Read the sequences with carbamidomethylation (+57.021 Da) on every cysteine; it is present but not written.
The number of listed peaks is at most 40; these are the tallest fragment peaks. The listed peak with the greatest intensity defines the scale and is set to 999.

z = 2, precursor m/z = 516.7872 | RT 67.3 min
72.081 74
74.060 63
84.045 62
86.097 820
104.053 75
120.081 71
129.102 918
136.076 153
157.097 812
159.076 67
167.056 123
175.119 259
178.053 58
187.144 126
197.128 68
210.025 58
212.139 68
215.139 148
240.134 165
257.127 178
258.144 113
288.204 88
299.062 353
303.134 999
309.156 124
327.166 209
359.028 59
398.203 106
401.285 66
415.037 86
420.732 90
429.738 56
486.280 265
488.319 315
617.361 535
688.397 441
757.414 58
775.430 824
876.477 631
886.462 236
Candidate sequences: {"[+43.0058]-LTSAESLLR": "strong, 90%"}
PTMs: carbamylation on the N-terminus
Calculated monoisotopic mass: 1031.5611 Da
Precursor error: -1.2 ppm
Matched intensity: 66%
From protein: Phycobilisome 32.1 kDa linker polypeptide, phycocyanin-associated, rod 2 (cpcC2, P73204)
Taxon: Synechocystis sp.
Precursor neutral mass: 1031.560 Da
Explained peaks: 175.119 y1 | 288.204 y2 | 401.285 y3 | 488.319 y4 | 617.361 y5 | 688.397 y6 | 775.430 y7 | 876.477 y8 | 157.097 b1 | 258.144 b2 | 757.414 y7-H2O | 429.738 y8-H2O²⁺ | 240.134 b2-H2O | 327.166 b3-H2O | 398.203 b4-H2O | 129.102 a1 | 159.076 SA internal | 74.060 immonium T | 84.045 immonium E-H2O | 86.097 immonium L/I

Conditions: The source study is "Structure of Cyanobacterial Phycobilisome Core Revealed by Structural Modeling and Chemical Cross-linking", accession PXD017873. Material from Synechocystis sp. PCC 6803 substr. GT-S was analysed. Experimental condition: treatment: BS3 chemical cross-linking. Protease used: trypsin. Data acquired on Q Exactive HF.